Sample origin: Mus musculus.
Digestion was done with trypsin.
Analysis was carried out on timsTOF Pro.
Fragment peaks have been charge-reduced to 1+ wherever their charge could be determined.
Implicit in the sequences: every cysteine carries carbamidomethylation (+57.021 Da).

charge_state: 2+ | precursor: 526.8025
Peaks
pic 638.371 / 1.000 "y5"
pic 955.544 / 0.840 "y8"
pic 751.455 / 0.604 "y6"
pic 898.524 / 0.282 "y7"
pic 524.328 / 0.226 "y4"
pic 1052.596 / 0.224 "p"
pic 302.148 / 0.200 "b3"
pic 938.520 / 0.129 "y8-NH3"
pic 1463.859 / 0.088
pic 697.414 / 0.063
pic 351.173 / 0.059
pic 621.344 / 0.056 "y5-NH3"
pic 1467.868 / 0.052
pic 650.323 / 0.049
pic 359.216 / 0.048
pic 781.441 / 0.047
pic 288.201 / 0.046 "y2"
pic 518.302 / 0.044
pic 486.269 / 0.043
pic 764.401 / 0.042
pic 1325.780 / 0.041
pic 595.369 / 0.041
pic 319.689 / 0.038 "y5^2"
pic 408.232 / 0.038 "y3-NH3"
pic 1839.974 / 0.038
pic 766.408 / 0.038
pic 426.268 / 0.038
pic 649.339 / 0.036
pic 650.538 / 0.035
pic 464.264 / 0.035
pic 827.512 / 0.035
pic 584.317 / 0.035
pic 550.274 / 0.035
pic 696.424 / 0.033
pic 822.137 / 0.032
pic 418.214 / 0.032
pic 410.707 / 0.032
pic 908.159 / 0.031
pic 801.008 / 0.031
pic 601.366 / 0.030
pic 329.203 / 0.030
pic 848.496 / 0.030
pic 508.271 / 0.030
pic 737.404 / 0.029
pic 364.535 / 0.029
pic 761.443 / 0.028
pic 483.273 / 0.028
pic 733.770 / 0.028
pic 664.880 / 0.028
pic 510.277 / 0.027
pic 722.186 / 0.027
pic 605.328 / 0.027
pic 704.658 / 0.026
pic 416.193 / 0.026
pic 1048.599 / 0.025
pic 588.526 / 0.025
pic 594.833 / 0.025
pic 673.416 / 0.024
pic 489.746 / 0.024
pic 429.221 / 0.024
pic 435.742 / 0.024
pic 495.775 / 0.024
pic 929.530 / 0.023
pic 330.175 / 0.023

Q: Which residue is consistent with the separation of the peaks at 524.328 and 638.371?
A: Difference 114.043, in line with asparagine (N) (residue mass 114.043).

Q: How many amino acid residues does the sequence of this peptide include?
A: Residues: 9.

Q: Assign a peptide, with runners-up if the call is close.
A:
1. PGFINVHLR	99%

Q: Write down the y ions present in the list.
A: y2, y4, y5, y6, y7 and y8.

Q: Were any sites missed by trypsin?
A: Missed sites: 0.

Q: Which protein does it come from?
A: Arginine--tRNA ligase, cytoplasmic (Rars1, Q9D0I9), residues 159 to 167.

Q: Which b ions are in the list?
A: b3.